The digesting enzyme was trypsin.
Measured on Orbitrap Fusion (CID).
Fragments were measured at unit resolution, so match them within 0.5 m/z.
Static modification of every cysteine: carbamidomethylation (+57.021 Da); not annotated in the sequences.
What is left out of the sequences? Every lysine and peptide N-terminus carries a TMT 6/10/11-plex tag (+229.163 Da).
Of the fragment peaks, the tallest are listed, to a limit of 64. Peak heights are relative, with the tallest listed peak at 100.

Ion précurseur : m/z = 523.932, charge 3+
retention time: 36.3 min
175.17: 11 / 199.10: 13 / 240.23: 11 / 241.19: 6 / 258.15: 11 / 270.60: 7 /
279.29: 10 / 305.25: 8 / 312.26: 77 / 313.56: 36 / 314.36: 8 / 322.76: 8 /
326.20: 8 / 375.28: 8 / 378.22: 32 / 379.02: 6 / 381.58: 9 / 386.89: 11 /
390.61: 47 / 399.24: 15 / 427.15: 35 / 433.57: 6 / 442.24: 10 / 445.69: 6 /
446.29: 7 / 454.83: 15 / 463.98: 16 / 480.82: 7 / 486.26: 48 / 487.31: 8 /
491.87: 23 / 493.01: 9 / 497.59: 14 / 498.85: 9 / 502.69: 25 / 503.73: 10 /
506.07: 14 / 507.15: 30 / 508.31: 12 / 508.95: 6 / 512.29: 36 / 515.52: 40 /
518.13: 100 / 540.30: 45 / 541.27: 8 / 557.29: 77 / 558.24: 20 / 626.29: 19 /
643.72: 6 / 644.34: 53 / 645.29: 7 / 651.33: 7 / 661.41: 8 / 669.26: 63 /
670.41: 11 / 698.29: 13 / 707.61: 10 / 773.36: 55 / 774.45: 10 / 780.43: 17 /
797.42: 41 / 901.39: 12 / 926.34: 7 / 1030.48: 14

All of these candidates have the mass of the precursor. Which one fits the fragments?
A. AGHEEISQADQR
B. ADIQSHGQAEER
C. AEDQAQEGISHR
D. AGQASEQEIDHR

D fits best. Matched fragment ions of the b and y series: 5 for A, 3 for B, 5 for C and 18 for D.

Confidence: 99%
Identified fragments:
175.17	y1
270.60	y4++
279.29	b4++
312.26	y2
322.76	b5++
378.22	b6-H2O++
399.24	y6++
427.15	y3
442.24	b7-H2O++
454.83	y7-H2O++
463.98	y7++
486.26	b3
487.31	b3 13C
507.15	y8++
515.52	b8++
518.13	precursor-H2O+++
540.30	y4
541.27	y4 13C
557.29	b4
558.24	b4 13C
626.29	b5-H2O or y11-H2O++
644.34	b5
645.29	b5 13C
651.33	y5-H2O
669.26	y5
670.41	y5 13C
698.29	b11++
773.36	b6
774.45	b6 13C
797.42	y6
901.39	b7
926.34	y7
1030.48	b8